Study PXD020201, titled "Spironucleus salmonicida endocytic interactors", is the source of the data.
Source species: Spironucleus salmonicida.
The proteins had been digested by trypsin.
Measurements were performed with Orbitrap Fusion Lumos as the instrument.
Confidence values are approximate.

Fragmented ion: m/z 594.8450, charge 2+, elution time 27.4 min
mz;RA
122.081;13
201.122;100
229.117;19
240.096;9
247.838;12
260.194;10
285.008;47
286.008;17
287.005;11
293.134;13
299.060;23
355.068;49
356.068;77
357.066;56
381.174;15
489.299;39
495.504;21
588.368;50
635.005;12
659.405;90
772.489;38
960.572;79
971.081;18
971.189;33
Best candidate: DISTLAVTQLK (99%)
Modified residues: none | Elemental formula: C52H93N13O18 | Calculated monoisotopic mass: 1187.6762 Da | Precursor mass error: -0.6 ppm | Share of listed intensity explained: 50% | Backbone bonds with an ion: 6 of 10 | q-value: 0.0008 | Protein: Uncharacterized protein (SS50377_16637, V6LGA9) | Order not fixed by the main ion series: D1-I2, S3-T4, T8-Q9, L10-K11
Peak identities:
y2	260.194
y4	489.299
y5	588.368
y6	659.405
y7	772.489
y9	960.572
b2	229.117
a2	201.122